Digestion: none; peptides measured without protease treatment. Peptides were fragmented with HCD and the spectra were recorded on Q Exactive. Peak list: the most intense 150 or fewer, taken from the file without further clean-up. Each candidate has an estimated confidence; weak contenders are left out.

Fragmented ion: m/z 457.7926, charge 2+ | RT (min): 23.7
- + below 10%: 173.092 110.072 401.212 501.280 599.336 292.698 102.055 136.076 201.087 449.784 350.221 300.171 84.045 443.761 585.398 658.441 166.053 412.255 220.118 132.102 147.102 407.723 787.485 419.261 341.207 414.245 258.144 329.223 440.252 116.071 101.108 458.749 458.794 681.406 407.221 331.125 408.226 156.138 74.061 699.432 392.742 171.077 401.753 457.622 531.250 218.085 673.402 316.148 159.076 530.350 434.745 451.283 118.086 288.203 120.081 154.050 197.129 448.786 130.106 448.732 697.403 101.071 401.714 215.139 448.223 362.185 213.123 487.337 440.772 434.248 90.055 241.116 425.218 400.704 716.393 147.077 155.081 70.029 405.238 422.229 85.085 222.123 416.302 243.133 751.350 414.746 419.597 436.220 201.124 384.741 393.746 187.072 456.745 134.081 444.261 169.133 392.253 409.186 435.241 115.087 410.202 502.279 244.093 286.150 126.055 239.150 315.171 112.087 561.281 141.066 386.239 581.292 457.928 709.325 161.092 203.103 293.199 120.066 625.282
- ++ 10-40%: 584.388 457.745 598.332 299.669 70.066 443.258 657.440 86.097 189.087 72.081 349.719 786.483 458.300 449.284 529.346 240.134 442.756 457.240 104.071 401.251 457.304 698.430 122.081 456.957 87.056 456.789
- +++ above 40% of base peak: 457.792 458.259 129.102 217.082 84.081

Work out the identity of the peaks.
imm. E-H2O	84.05
imm. K-NH3	84.08
imm. K-NH3 isotope	85.09
imm. L/I	86.10
a1+	101.11
imm. E	102.06
imm. R-NH3	112.09
y1+	132.10
b2-H2O+	240.13
b2-NH3+	241.12
b2+	258.14
y2+	288.20
y6++	329.22
y7-H2O++	384.74
b3+	386.24
b4+	443.26
b4+ isotope	444.26
p-H2O++	448.79
p-NH3++	449.28
p-NH3++ isotope	449.78
p++	457.79
y5+	529.35
y5+ isotope	530.35
y6+	657.44
y6+ isotope	658.44
y7+	786.48
y7+ isotope	787.49

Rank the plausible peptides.
KEKGAIRL
Estimated probability: 95%

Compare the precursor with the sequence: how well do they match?
m/z (calc) = 457.7927; error = -0.3 ppm.

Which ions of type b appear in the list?
b2, b3 and b4.